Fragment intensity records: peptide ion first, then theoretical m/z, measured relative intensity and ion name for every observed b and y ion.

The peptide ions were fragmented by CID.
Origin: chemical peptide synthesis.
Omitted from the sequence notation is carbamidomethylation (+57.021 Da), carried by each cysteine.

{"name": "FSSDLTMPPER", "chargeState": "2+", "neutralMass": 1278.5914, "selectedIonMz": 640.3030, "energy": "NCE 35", "mz_values": [235.11, 401.21, 437.17, 498.27, 523.25, 550.25, 629.31, 651.30, 730.36, 782.34, 843.44, 958.47, 1045.50, 1105.49, 1132.53], "intensity_values": [10, 20, 20, 1000, 10, 80, 160, 40, 220, 390, 40, 20, 50, 10, 10], "ann": ["b2", "y3", "b4", "y4", "y9++", "b5", "y5", "b6", "y6", "b7", "y7", "y8", "y9", "b10", "y10"]}

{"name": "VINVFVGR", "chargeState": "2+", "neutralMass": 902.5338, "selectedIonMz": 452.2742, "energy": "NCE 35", "mz_values": [175.12, 213.16, 232.14, 327.20, 331.21, 346.20, 402.74, 426.27, 478.28, 573.34, 577.35, 672.41, 691.39, 729.43, 804.47], "intensity_values": [30, 310, 90, 170, 130, 60, 30, 300, 570, 60, 170, 50, 1000, 20, 20], "ann": ["y1", "b2", "y2", "b3", "y3", "y6++", "y7++", "b4", "y4", "b5", "y5", "b6", "y6", "b7", "y7"]}

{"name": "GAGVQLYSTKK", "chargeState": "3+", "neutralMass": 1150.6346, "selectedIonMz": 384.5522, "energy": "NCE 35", "mz_values": [129.07, 370.22, 434.25, 483.78, 512.30], "intensity_values": [50, 10, 50, 30, 1000], "ann": ["b2", "y6++", "y7++", "y8++", "y9++"]}

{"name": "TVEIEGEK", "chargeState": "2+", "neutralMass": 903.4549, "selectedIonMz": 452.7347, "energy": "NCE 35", "mz_values": [201.12, 330.17, 333.18, 402.21, 443.25, 462.22, 575.30, 704.35], "intensity_values": [280, 50, 30, 10, 190, 30, 110, 1000], "ann": ["b2", "b3", "y3", "y7++", "b4", "y4", "y5", "y6"]}

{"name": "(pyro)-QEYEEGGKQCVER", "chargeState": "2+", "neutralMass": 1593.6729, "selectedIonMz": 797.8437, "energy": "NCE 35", "mz_values": [241.08, 304.16, 403.23, 404.15, 410.21, 438.72, 467.23, 516.72, 531.75, 533.19, 563.26, 596.73, 662.23, 677.81, 691.32, 719.25, 742.33, 776.27, 819.41, 876.44, 904.37, 933.46, 1032.43, 1062.50, 1191.54, 1192.46, 1291.53, 1420.57], "intensity_values": [20, 70, 70, 160, 10, 20, 200, 10, 230, 70, 440, 120, 20, 420, 610, 20, 10, 30, 170, 310, 10, 1000, 100, 340, 50, 40, 20, 50], "ann": ["b2", "y2", "y3", "b3", "y6++", "y7++", "y8++", "b9++", "y9++", "b4", "y4", "b10++", "b5", "y11++", "y5", "b6", "y12++", "b7", "y6", "y7", "b8", "y8", "b9", "y9", "y10", "b10", "b11", "b12"]}

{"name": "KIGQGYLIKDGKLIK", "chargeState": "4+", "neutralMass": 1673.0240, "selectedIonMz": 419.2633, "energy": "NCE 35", "mz_values": [130.60, 147.11, 242.19, 260.20, 279.70, 299.21, 324.18, 337.22, 343.23, 373.28, 391.89, 397.59, 401.26, 434.59, 457.81, 478.29, 484.29, 501.38, 509.98, 514.35, 515.98, 558.40, 595.88, 624.39, 647.35, 651.38, 673.42, 688.42, 716.93, 801.52, 873.52], "intensity_values": [35, 70, 35, 35, 1000, 18, 18, 70, 70, 123, 18, 53, 421, 18, 193, 140, 70, 53, 70, 597, 456, 754, 53, 105, 53, 35, 35, 35, 88, 18, 18], "ann": ["y2++", "y1", "b2", "y2", "y5++", "b3", "b6++", "y6++", "y9+++", "y3", "b11+++", "y10+++", "y7++", "b12+++", "y8++", "y13+++", "b5", "y4", "b14+++", "y9++", "y14+++", "y5", "y10++", "y11++", "b6", "b12++", "y6", "y12++", "y13++", "y7", "b8"]}

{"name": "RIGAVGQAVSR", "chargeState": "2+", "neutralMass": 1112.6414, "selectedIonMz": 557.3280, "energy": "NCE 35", "mz_values": [175.12, 262.15, 270.19, 277.67, 280.66, 309.17, 327.21, 341.70, 358.71, 361.22, 377.22, 394.22, 398.25, 422.74, 426.76, 432.26, 470.27, 479.28, 497.32, 617.34, 682.40, 716.40, 753.44, 787.44, 844.46, 852.51, 939.54, 957.55], "intensity_values": [320, 80, 60, 40, 40, 10, 80, 140, 40, 80, 190, 10, 180, 20, 60, 110, 110, 40, 300, 330, 440, 230, 730, 80, 860, 790, 600, 1000], "ann": ["y1", "y2", "b2", "b6++", "y5++", "y6++", "b3", "b7++", "y7++", "y3", "b8++", "y8++", "b4", "y9++", "b9++", "y4", "b10++", "y10++", "b5", "y6", "b7", "y7", "b8", "y8", "y9", "b9", "b10", "y10"]}

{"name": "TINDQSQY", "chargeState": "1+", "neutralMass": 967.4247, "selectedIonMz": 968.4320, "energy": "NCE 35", "mz_values": [310.14, 329.18, 397.17, 444.21, 525.23, 572.27, 640.26, 659.30, 754.30, 787.36, 867.38], "intensity_values": [30, 20, 60, 170, 130, 520, 150, 520, 740, 1000, 10], "ann": ["y2", "b3", "y3", "b4", "y4", "b5", "y5", "b6", "y6", "b7", "y7"]}

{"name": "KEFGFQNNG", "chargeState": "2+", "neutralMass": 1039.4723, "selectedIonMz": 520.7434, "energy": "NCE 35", "mz_values": [190.08, 231.62, 258.14, 304.13, 305.16, 369.18, 405.21, 426.21, 432.18, 462.23, 483.23, 579.25, 609.30, 636.27, 737.36, 783.34, 851.40], "intensity_values": [60, 30, 70, 170, 30, 40, 310, 60, 440, 120, 1000, 70, 800, 140, 450, 200, 190], "ann": ["y2", "b4++", "b2", "y3", "b5++", "b6++", "b3", "b7++", "y4", "b4", "b8++", "y5", "b5", "y6", "b6", "y7", "b7"]}

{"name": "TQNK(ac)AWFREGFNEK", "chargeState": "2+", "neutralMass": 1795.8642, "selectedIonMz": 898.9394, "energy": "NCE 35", "mz_values": [276.16, 344.16, 390.20, 440.22, 459.73, 513.75, 514.26, 537.27, 585.30, 594.29, 602.30, 630.81, 642.31, 704.34, 723.33, 727.36, 761.37, 771.38, 784.39, 825.89, 848.42, 879.43, 918.45, 1026.50, 1074.55, 1203.59, 1212.58, 1260.61, 1283.62, 1407.68, 1453.72, 1521.72, 1567.77, 1650.77], "intensity_values": [30, 50, 120, 230, 10, 40, 190, 70, 150, 360, 40, 100, 190, 1000, 190, 240, 180, 220, 920, 520, 150, 540, 50, 640, 290, 420, 640, 180, 520, 340, 90, 190, 100, 620], "ann": ["y2", "b3", "y3", "y7++", "b7++", "y8++", "b4", "y4", "b5", "y5", "b9++", "b10++", "y10++", "b11++", "y6", "y11++", "b12++", "b6", "y12++", "b13++", "y13++", "y7", "b7", "y8", "b8", "b9", "y9", "b10", "y10", "b11", "y11", "b12", "y12", "b13"]}

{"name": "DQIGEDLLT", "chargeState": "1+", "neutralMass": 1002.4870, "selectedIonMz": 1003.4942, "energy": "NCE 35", "mz_values": [357.18, 543.24, 647.32, 658.27, 760.41, 771.35, 884.44], "intensity_values": [10, 40, 40, 70, 120, 360, 1000], "ann": ["b3", "b5", "y6", "b6", "y7", "b7", "b8"]}